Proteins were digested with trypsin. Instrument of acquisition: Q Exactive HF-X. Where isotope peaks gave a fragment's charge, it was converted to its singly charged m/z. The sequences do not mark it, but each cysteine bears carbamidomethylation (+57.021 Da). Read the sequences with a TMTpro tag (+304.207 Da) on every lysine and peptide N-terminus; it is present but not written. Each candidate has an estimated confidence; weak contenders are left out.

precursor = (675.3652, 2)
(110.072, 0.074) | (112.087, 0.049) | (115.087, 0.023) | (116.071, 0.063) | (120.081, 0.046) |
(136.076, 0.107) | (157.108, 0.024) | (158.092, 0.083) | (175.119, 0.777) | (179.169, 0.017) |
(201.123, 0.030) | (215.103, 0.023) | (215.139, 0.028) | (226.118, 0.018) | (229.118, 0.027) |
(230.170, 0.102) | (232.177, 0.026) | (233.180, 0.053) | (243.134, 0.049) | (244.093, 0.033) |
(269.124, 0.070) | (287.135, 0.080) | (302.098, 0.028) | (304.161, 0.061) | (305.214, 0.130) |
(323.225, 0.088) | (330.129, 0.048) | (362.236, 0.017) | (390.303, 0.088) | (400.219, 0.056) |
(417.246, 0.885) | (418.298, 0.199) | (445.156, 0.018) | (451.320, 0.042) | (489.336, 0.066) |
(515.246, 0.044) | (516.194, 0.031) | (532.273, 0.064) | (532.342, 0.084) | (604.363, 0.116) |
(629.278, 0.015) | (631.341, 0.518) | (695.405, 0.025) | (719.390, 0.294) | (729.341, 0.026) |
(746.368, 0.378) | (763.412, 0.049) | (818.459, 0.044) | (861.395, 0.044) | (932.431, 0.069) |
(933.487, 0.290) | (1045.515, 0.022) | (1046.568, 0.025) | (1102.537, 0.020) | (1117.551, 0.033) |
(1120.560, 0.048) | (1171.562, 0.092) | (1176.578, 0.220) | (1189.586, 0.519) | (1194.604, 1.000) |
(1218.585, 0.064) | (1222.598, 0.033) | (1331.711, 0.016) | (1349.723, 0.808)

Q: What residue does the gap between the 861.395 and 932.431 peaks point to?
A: The separation is 71.036, consistent with alanine (A) at residue mass 71.037.

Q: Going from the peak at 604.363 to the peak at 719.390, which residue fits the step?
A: The difference is 115.027, which corresponds to aspartate (D), residue mass 115.027.

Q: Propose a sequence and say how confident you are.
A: LADDVDLER
Assignment confidence: firm, 99%

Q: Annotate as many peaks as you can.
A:
175.119,y1
304.161,y2
417.246,y3
532.273,y4
631.341,y5
746.368,y6
861.395,y7
932.431,y8
418.298,b1
489.336,b2
604.363,b3
719.390,b4
818.459,b5
933.487,b6
1046.568,b7
157.108,y1-18
158.092,y1-17
287.135,y2-17
400.219,y3-17
515.246,y4-17
729.341,y6-17
390.303,a1
1349.723,precursor
201.123,int(DL-28)
215.103,int(DV)
215.139,int(LE-28)
229.118,int(DL)
243.134,int(LE)
302.098,int(ADD)
330.129,int(DDV)
445.156,int(DDVD)
112.087,R-17 immonium
305.214,cleaved tag

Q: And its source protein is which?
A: Transitional endoplasmic reticulum ATPase (LOC103049372, A0A9F5J2X7), residues 398 to 406.